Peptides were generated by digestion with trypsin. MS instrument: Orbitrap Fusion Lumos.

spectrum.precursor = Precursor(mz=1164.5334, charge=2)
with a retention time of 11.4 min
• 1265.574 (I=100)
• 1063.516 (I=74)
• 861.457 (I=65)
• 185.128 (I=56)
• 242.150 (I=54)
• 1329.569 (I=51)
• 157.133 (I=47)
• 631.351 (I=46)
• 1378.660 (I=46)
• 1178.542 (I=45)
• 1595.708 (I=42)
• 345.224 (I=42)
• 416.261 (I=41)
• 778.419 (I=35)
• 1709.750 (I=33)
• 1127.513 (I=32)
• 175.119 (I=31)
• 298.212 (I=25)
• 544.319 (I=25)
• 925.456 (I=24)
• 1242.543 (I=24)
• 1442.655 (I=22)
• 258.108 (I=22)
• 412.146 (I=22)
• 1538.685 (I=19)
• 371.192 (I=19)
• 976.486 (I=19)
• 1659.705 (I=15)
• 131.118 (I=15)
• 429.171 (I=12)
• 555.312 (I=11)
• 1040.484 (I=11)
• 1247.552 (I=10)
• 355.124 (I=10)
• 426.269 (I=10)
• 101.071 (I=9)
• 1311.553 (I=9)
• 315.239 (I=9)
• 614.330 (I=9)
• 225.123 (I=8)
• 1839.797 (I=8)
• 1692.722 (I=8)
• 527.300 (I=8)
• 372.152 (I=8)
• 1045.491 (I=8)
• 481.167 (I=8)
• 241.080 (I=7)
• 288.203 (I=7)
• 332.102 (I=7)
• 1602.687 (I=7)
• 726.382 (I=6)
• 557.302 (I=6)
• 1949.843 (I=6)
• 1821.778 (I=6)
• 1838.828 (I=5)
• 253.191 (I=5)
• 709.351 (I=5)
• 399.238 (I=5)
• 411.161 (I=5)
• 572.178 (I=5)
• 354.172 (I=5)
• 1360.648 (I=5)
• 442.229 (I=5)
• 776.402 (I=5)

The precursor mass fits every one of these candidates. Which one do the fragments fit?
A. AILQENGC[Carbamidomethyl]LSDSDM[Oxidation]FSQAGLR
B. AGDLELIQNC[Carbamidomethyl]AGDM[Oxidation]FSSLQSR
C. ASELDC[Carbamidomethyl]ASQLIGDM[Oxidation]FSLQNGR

Option A. How many b and y ions match? 20 for A, 1 for B and 1 for C.

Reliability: confident, 99%
Annotation:
175.119 y1
288.203 y2
345.224 y3
416.261 y4
544.319 y5
631.351 y6
778.419 y7
925.456 y8
1040.484 y9
1127.513 y10
1242.543 y11
1329.569 y12
1442.655 y13
1602.687 y14
1659.705 y15
185.128 b2
298.212 b3
426.269 b4
555.312 b5
726.382 b7
399.238 y4-NH3
614.330 y6-NH3
861.457 y8-CH4SO
976.486 y9-CH4SO
1063.516 y10-CH4SO
1178.542 y11-CH4SO
1265.574 y12-CH4SO
1311.553 y12-H2O
1378.660 y13-CH4SO
1538.685 y14-CH4SO
1595.708 y15-CH4SO
1709.750 y16-CH4SO
709.351 b7-NH3
157.133 a2
242.150 int LQ
258.108 int QE
332.102 int NGC[Carbamidomethyl]
371.192 int LQE
372.152 int QEN
429.171 int QENG
101.071 imm(Q)